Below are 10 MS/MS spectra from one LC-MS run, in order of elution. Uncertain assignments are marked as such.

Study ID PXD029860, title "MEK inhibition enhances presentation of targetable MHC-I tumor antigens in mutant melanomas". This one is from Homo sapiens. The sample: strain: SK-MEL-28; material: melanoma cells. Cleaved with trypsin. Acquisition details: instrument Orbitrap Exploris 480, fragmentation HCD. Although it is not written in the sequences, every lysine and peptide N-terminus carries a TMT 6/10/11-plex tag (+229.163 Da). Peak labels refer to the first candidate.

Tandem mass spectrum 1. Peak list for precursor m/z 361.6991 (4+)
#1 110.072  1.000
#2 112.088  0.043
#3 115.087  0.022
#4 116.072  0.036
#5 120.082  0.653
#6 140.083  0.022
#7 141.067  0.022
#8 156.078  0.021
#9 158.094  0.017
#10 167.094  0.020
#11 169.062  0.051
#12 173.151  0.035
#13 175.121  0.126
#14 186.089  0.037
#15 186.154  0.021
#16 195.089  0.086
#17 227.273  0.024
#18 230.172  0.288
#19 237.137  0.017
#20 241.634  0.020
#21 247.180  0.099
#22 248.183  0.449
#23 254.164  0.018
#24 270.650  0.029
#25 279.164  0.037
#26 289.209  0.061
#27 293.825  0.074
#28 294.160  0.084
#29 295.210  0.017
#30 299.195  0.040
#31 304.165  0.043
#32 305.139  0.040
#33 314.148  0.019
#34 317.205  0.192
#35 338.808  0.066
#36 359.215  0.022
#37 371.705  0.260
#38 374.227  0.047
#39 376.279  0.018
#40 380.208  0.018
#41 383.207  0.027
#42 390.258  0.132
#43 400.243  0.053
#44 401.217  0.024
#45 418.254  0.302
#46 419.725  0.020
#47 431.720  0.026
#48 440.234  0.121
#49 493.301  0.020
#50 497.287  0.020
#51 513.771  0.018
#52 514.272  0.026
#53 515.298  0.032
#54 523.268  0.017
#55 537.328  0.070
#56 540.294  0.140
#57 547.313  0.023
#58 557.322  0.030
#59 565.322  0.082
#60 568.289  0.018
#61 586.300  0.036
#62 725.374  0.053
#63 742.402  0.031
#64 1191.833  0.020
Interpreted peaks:
175.121	y_1 +R
304.165	y_2 +E
557.322	y_4 +PR
279.164	y_4 2+
742.402	y_6 +GQ
371.705	y_6 2+
440.234	y_7 2+ +H
293.825	y_7 3+
513.771	y_8 2+ +F
317.205	b_1 +S
418.254	b_2 +T
565.322	b_3 +F
380.208	b_5 2+ +HG
158.094	y_1-NH3
540.294	y_4-NH3
270.650	y_4-NH3 2+
725.374	y_6-NH3
431.720	y_7-NH3 2+
400.243	b_2-H2O
547.313	b_3-H2O
289.209	a_1
390.258	a_2
537.328	a_3
167.094	HG-CO internal
186.089	GQ internal
195.089	HG internal
254.164	PR internal
383.207	PRE internal
110.072	imm(H)
112.088	imm(R-NH3)
120.082	imm(F)
230.172	tag ion
294.160	y_7 3+ isotope
Interpretation: STFHGQPRER (prob. 99%)

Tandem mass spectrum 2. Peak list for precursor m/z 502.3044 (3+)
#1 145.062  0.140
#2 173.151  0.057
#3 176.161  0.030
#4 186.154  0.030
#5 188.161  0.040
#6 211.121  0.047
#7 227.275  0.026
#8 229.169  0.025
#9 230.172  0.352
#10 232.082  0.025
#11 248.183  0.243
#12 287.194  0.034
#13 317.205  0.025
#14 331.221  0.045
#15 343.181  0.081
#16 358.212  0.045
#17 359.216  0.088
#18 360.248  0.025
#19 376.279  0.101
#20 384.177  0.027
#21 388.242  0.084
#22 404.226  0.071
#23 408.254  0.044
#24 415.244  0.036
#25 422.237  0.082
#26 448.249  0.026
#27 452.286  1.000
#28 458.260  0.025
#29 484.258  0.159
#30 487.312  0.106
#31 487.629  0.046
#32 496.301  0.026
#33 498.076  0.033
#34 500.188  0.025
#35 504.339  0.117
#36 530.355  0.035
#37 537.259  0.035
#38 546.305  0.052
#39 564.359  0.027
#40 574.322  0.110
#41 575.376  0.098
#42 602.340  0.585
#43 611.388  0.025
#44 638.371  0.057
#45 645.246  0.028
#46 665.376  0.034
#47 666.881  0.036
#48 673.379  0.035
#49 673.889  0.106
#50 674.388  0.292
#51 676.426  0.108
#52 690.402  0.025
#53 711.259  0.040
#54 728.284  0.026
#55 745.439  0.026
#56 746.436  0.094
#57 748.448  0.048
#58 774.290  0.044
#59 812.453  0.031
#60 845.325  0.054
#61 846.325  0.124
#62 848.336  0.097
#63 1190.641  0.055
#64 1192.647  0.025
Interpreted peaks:
376.279	y_1 +K
504.339	y_2 +Q
575.376	y_3 +A
676.426	y_4 +T
452.286	y_6 2+ +AR
287.194	b_1 +G
388.242	b_2 +T
487.312	b_3 +V
602.340	b_4 +D
673.379	b_5 +A
415.244	b_6 2+ +R
408.254	y_5-NH3 2+
812.453	b_6-NH3
360.248	a_2
496.301	prec-H2O 3+
230.172	tag ion
Interpretation: GTVDARTAQK (prob. 99%)

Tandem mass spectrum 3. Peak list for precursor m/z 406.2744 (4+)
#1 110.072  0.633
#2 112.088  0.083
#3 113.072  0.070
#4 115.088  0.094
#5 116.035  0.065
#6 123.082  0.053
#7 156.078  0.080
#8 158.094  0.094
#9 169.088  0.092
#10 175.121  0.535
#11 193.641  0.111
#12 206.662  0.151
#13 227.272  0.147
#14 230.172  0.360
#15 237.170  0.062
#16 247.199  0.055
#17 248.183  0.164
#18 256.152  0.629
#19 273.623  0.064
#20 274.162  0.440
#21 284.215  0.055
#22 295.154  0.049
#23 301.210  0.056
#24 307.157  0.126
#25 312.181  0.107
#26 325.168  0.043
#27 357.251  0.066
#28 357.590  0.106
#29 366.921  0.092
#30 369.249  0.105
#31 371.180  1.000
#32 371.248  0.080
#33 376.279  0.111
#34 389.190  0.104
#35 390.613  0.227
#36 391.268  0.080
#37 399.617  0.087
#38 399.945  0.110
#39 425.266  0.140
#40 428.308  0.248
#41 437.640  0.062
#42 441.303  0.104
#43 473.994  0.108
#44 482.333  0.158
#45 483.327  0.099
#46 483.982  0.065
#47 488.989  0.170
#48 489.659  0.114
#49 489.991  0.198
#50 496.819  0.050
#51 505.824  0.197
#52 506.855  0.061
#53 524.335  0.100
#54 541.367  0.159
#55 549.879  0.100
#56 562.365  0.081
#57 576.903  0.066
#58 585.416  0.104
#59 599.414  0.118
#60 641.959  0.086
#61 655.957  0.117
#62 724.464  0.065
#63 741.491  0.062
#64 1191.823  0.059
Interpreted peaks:
175.121	y_1 +R
312.181	y_2 +H
425.266	y_3 +I
524.335	y_4 +V
441.303	y_5 2+ +K
505.824	y_6 2+ +E
562.365	y_7 2+ +I
193.641	b_1 2+ +R
741.491	b_4 +IIE
371.248	b_4 2+
549.879	b_5 2+ +K
366.921	b_5 3+
599.414	b_6 2+ +V
399.945	b_6 3+
655.957	b_7 2+ +I
437.640	b_7 3+
483.327	b_8 3+ +H
158.094	y_1-NH3
295.154	y_2-NH3
496.819	y_6-H2O 2+
482.333	b_2-NH3
724.464	b_4-NH3
541.367	b_5-NH3 2+
110.072	imm(H)
112.088	imm(R-NH3)
230.172	tag ion
Interpretation: RIIEKVIHR (prob. 99%)

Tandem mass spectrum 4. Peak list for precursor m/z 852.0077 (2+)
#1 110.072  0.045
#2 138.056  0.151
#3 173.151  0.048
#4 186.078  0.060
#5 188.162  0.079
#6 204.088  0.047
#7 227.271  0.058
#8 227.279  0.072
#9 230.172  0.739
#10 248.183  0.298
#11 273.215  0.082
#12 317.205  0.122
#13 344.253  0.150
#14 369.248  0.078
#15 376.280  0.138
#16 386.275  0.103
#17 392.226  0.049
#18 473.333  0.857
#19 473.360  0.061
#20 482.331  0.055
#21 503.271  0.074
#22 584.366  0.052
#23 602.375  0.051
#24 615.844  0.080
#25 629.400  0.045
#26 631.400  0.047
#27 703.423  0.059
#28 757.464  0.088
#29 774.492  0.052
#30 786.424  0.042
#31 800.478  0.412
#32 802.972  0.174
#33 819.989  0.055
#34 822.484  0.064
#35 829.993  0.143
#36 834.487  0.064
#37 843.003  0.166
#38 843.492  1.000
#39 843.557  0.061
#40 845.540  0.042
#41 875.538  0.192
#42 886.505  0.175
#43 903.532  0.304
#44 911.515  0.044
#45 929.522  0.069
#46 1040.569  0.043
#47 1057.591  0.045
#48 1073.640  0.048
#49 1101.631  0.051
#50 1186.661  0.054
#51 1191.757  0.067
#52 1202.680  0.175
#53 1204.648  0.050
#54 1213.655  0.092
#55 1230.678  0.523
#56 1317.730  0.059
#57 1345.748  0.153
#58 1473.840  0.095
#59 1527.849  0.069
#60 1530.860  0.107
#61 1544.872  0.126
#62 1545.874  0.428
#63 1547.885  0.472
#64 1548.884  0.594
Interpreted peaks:
376.280	y_1 +K
473.333	y_2 +P
602.375	y_3 +E
703.423	y_4 +T
800.478	y_5 +P
929.522	y_6 +E
1057.591	y_7 +Q
1204.648	y_8 +F
1317.730	y_9 +I
386.275	b_1 +R
774.492	b_4 +IFQ
903.532	b_5 +E
1101.631	b_7 +PT
1230.678	b_8 +E
615.844	b_8 2+
584.366	y_3-H2O
392.226	y_5-NH3 2+
911.515	y_6-H2O
482.331	b_2-NH3
629.400	b_3-NH3
757.464	b_4-NH3
886.505	b_5-NH3
1213.655	b_8-NH3
875.538	a_5
1073.640	a_7
1202.680	a_8
843.003	prec-H2O 2+
843.492	prec-NH3 2+
230.172	tag ion
Interpretation: RIFQEPTEPK (prob. 99%)

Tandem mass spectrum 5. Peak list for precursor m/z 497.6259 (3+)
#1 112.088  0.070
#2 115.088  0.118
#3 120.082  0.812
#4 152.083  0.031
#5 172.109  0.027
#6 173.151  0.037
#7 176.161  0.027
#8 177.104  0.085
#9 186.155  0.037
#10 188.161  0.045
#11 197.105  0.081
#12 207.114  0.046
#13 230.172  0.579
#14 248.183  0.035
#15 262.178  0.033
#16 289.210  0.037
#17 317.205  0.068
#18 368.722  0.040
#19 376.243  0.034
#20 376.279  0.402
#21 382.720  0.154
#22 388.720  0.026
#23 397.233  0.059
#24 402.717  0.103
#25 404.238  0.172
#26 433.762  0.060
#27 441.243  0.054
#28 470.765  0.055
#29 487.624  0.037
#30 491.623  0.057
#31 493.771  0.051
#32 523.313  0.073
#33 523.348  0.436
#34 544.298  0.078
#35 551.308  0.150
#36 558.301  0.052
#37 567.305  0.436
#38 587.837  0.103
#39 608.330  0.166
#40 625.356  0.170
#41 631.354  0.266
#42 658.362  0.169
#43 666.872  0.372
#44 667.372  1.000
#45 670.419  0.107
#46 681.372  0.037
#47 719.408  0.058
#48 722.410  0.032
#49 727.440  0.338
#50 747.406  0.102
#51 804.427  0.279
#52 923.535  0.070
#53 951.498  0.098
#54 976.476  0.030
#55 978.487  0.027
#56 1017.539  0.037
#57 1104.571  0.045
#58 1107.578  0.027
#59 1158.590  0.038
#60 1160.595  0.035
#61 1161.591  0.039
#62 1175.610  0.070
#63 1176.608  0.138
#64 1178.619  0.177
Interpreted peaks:
376.279	y_1 +K
523.348	y_2 +F
262.178	y_2 2+
670.419	y_3 +F
727.440	y_4 +G
587.837	y_8 2+
317.205	b_1 +S
404.238	b_2 +S
551.308	b_3 +F
608.330	b_4 +G
382.720	b_5 2+ +R
558.301	b_8 2+ +GFF
433.762	y_5-NH3 2+
923.535	y_6-NH3
747.406	b_5-NH3
804.427	b_6-NH3
402.717	b_6-NH3 2+
951.498	b_7-NH3
289.210	a_1
376.243	a_2
523.313	a_3
491.623	prec-H2O 3+
112.088	imm(R-NH3)
120.082	imm(F)
230.172	tag ion
Interpretation: SSFGRGFFK (prob. 98%)

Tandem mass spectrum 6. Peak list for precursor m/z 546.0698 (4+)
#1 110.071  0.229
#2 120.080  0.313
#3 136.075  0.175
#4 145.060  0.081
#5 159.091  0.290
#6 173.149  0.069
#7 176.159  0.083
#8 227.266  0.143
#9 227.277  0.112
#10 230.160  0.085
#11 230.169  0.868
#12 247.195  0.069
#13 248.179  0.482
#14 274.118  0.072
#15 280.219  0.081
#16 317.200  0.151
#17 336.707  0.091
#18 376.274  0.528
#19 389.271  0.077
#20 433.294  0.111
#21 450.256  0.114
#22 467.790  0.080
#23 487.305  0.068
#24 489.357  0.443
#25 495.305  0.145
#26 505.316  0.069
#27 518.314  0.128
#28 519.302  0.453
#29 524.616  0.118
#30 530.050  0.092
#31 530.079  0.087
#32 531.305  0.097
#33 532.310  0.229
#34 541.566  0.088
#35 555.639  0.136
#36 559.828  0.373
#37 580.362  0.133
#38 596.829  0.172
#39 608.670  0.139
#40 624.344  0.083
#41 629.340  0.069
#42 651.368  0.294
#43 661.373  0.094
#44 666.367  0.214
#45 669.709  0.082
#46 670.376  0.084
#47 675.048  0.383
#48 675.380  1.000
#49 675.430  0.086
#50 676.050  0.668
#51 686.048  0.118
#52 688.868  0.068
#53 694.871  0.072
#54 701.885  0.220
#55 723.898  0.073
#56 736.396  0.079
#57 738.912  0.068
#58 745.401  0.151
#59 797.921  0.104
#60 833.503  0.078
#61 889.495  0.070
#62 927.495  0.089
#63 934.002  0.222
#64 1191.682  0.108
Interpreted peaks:
376.274	y_1 +K
489.357	y_2 +L
675.430	y_3 +W
833.503	y_5 +AS
495.305	y_6 2+ +R
559.828	y_7 2+ +E
624.344	y_8 2+ +E
688.868	y_9 2+ +E
797.921	y_11 2+ +AF
467.790	b_4 2+
532.310	b_5 2+ +E
596.829	b_6 2+ +E
450.256	b_7 3+ +R
666.367	b_7-NH3 2+
701.885	b_8-NH3 2+
745.401	b_9-NH3 2+
541.566	prec-H2O 4+
120.080	imm(F)
159.091	imm(W)
230.169	tag ion
Interpretation: KAFEEERASWLK (prob. 98%)

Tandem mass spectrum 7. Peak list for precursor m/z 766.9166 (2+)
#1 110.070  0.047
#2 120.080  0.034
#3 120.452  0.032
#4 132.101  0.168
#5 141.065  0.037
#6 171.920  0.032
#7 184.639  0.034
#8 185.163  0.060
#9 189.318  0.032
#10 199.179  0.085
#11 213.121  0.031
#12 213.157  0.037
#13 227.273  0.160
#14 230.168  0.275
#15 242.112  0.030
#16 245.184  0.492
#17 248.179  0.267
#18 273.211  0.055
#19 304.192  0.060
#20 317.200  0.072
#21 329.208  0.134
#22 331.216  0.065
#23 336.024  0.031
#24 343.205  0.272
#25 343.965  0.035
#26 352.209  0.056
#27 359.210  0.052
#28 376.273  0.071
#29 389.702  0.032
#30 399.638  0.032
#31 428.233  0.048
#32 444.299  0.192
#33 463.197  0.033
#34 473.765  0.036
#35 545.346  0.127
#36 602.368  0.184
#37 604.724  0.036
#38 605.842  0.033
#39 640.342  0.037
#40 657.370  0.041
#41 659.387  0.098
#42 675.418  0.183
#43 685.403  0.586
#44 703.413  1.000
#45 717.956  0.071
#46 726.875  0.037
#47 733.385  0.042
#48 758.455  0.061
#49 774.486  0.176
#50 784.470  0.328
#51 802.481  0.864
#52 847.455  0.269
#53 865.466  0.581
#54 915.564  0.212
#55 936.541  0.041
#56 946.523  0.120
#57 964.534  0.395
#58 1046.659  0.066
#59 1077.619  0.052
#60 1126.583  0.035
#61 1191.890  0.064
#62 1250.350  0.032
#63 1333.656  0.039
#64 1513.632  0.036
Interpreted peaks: no assignments
Interpretation: unidentified

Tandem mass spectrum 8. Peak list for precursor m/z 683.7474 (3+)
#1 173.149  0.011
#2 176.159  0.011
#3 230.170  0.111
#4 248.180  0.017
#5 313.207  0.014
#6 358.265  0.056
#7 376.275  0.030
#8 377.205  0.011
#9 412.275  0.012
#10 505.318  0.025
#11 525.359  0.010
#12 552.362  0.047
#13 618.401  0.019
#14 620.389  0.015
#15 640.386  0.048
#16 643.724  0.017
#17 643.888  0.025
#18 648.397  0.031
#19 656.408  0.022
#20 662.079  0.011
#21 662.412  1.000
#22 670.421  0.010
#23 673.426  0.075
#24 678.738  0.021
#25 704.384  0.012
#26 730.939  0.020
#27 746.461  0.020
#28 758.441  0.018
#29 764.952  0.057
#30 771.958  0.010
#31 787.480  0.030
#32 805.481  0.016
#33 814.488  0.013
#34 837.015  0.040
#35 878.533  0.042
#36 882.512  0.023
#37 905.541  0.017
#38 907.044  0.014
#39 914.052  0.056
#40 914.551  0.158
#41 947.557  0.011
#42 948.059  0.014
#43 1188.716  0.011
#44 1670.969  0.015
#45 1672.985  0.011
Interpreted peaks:
376.275	y_1 +K
505.318	y_2 +E
618.401	y_3 +I
746.461	y_4 +Q
552.362	y_5 2+ +K
673.426	y_7 2+ +LE
730.939	y_8 2+ +D
787.480	y_9 2+ +I
837.015	y_10 2+ +V
377.205	b_1 +M[Oxidation]
704.384	b_4 +VID
358.265	y_1-H2O
412.275	b_2-CH4SO
525.359	b_3-CH4SO
640.386	b_4-CH4SO
882.512	b_6-CH4SO
662.412	prec-CH4SO 3+
230.170	tag ion
Interpretation: M[Oxidation]VIDLEKQIEK (prob. 90%)

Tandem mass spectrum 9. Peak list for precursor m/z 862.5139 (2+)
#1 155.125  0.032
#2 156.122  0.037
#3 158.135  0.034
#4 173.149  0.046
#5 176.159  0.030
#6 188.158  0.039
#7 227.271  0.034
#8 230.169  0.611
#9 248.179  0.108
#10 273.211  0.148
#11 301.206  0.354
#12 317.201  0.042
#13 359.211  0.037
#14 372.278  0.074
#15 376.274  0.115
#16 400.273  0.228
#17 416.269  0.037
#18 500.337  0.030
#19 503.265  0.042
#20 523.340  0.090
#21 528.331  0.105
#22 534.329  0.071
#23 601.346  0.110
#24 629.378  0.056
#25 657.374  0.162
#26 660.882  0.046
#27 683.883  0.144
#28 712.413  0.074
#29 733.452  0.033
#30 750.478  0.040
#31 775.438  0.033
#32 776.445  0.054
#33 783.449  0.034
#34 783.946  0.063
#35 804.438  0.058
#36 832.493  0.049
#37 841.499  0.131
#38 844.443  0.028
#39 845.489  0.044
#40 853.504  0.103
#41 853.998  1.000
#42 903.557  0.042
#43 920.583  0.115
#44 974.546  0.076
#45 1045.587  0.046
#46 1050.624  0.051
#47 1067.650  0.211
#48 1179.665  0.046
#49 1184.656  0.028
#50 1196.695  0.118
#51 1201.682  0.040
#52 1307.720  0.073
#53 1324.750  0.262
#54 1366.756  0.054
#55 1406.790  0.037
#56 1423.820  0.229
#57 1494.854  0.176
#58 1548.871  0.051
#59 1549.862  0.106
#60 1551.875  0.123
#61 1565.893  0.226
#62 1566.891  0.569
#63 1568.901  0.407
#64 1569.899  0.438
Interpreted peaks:
376.274	y_1 +K
523.340	y_2 +F
750.478	y_4 +AR
920.583	y_6 +GL
1067.650	y_7 +F
534.329	y_7 2+
1196.695	y_8 +E
1324.750	y_9 +Q
1423.820	y_10 +V
712.413	y_10 2+
301.206	b_1 +A
400.273	b_2 +V
528.331	b_3 +Q
657.374	b_4 +E
804.438	b_5 +F
974.546	b_7 +GL
1045.587	b_8 +A
1201.682	b_9 +R
601.346	b_9 2+
733.452	y_4-NH3
903.557	y_6-NH3
1050.624	y_7-NH3
1179.665	y_8-NH3
1307.720	y_9-NH3
1406.790	y_10-NH3
844.443	b_6-NH3
1184.656	b_9-NH3
273.211	a_1
372.278	a_2
500.337	a_3
629.378	a_4
776.445	a_5
853.504	prec-H2O 2+
853.998	prec-NH3 2+
230.169	tag ion
Interpretation: AVQEFGLARFK (prob. 99%)

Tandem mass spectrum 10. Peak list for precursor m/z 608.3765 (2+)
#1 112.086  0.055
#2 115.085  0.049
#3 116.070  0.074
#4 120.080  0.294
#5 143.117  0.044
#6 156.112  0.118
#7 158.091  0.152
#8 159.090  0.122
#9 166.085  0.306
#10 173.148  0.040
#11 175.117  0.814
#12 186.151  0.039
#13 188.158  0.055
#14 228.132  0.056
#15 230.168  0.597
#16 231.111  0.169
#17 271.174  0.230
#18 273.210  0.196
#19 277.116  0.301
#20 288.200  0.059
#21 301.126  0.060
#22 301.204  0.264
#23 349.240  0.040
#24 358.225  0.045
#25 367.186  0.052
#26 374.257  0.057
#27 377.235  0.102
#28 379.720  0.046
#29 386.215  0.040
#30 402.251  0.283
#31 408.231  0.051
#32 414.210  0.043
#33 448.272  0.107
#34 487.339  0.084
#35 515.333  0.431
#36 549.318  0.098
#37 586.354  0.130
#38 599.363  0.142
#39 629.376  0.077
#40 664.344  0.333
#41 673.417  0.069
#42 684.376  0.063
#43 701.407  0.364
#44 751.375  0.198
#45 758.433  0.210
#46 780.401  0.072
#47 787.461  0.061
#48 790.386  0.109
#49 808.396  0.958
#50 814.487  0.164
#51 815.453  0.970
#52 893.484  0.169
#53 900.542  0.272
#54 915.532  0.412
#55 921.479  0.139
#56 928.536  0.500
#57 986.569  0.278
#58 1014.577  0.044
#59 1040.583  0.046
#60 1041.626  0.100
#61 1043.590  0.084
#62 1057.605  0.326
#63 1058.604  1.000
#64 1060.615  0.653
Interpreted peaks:
175.117	y_1 +R
288.200	y_2 +L
814.487	y_7
915.532	y_8 +T
301.204	b_1 +A
402.251	b_2 +T
515.333	b_3 +L
701.407	b_4 +W
758.433	b_5 +G
815.453	b_6 +G
928.536	b_7 +L
1041.626	b_8 +L
158.091	y_1-NH3
271.174	y_2-NH3
684.376	y_6-NH3
273.210	a_1
374.257	a_2
487.339	a_3
673.417	a_4
787.461	a_6
900.542	a_7
599.363	prec-H2O 2+
228.132	GGL internal
301.126	WGG internal
414.210	LWGG internal
112.086	imm(R-NH3)
159.090	imm(W)
230.168	tag ion
Interpretation: ATLWGGLLR (prob. 95%)